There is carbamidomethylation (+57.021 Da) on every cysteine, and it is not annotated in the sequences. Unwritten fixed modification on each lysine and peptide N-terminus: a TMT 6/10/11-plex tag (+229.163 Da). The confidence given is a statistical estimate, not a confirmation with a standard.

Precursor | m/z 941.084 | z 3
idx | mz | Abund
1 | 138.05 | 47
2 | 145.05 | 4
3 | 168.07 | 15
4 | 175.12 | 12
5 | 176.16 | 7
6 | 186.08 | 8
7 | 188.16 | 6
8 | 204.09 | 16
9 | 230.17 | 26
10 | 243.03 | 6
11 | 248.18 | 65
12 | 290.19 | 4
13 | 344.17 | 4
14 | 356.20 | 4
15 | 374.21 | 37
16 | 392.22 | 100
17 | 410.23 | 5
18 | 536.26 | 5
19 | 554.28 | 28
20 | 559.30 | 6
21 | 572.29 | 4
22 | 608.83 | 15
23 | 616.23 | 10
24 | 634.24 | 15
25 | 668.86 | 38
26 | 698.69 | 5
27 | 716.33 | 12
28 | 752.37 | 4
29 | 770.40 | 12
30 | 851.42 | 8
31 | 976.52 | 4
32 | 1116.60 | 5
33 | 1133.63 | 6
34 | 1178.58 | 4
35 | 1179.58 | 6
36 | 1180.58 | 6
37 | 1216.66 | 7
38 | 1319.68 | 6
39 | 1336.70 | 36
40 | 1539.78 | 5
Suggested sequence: GASNLTWR plus an N-glycan near 1687 Da; its composition is open, taking the precursor as the M+1 isotope peak
Certainty: 90%
Lower-ranked matches: none found
Observed mass: 2820.230 Da
Ion assignments:
| m/z | ion |
|---|---|
| 175.12 | y1 |
| 559.30 | b4 |
| 344.17 | y2-NH3 |
| 138.05 | HexNAc fragment oxonium |
| 168.07 | HexNAc-2H2O oxonium |
| 186.08 | HexNAc-H2O oxonium |
| 204.09 | HexNAc oxonium |
| 668.86 | Y1²⁺ |
| 770.40 | Y2²⁺ |
| 851.42 | Y3²⁺ |
| 1133.63 | Y0 |
| 1336.70 | Y1 |
| 1539.78 | Y2 |
| 230.17 | whole tag |

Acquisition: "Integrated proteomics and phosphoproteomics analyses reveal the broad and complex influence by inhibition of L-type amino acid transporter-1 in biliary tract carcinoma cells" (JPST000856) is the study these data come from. Species of origin: Homo sapiens. Sample details: strain: KKU-213; material: biliary tract cancer cells; extract: IMAC phosphopeptide enrichment. Enzyme used for proteolysis: trypsin. Instrument | Q Exactive.